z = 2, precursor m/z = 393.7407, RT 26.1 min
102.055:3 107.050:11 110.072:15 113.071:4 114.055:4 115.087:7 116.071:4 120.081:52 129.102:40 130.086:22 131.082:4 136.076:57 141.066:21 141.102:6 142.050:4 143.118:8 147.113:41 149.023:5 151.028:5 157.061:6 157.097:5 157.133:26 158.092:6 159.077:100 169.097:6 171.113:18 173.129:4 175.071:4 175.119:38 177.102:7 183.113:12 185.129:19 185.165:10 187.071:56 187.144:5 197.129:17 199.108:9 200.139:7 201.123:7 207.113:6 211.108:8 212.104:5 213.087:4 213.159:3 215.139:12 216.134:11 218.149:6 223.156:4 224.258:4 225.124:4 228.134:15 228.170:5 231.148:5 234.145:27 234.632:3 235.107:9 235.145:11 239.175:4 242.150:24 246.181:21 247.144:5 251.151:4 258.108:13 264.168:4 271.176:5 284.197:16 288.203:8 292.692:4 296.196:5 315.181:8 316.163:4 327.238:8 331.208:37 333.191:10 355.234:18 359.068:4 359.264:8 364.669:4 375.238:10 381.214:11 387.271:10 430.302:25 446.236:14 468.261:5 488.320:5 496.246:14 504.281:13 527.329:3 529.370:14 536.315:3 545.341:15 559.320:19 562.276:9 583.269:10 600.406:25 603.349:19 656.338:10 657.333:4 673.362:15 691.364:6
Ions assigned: a2 159.077, b2 187.071, y1 147.113, y1-H2O 129.102, y4 430.302, y6 600.406, internal AAV 242.150, y1-NH3 130.086, y2 246.181, internal AVAL 355.234, internal VAL 284.197, y5 529.370, b3 258.108, y3 359.264, y2-H2O 228.170
Interpretation: DAAVALVK
P(correct): 0.99
Not ruled out: -
Mods: none | Elemental formula: C35H63N9O11 | Error: +2.7 ppm | Explained intensity: 33% | Backbone bonds with an ion: 6 of 7 | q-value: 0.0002 | Neutral mass: 785.467 Da | Residues whose order the peaks leave open: D1-A2

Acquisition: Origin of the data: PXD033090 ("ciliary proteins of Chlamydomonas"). The sample comes from Chlamydomonas reinhardtii. Sample details: strain: 21gr (CC-1690, mt+); genotype: wild type; material: cilia. Protease for the digest: trypsin. MS/MS on Q Exactive HF, fragmentation by HCD.